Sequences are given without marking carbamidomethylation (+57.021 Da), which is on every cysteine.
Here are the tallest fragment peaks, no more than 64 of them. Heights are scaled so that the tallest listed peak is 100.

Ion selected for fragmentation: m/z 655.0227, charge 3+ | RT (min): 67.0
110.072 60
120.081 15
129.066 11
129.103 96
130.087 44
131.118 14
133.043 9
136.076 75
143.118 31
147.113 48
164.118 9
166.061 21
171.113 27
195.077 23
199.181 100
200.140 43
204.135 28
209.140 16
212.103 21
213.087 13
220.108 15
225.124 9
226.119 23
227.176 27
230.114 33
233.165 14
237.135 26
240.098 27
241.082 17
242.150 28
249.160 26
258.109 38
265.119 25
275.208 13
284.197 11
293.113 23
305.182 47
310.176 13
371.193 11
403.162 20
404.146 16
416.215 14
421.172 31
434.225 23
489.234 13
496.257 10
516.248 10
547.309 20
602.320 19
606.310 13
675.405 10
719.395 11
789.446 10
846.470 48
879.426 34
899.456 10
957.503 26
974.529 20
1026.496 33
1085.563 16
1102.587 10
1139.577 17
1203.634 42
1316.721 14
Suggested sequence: ILQEYITQQGNKLETGK [99%]
Theoretical neutral mass: 1962.0422 Da | Precursor mass error: +2.1 ppm | Intensity explained: 49% | Backbone bonds with an ion: 13 of 16 | Source protein: AP-1 complex subunit mu-2 (Ap1m2, Q9WVP1) | Position in protein: 130-146 | Protein's organism: Mus musculus | Neutral mass: 1962.046 Da | Order taken from the database: Q3-Y5
Ion assignments: 129.103 [y1-H2O+], 130.087 [y1-NH3+], 136.076 [immonium Y], 147.113 [y1+], 199.181 [a2+], 204.135 [y2+], 227.176 [b2+], 305.182 [y3+], 371.193 [int. LQE], 403.162 [int. QEY-H2O], 416.215 [y4-H2O+], 421.172 [int. QEY], 434.225 [y4+], 547.309 [y5+], 602.320 [y11++], 675.405 [y6+], 789.446 [y7+], 846.470 [y8+], 957.503 [y9-NH3+], 974.529 [y9+], 1085.563 [y10-NH3+], 1102.587 [y10+], 1203.634 [y11+], 1316.721 [y12+]

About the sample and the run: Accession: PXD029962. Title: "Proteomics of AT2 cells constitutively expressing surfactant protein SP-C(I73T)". The sample was sourced from Mus musculus. Sample conditions: strain: C57BL/6J; material: isolated lung alveolar type 2 cells; genotype: Sftpc I73T knock-in with Emc3 deletion in AT2 cells (I73T/CreERT;Emc3 flox/flox). Protease: trypsin. Tandem mass spectra were obtained on Q Exactive HF by means of HCD fragmentation.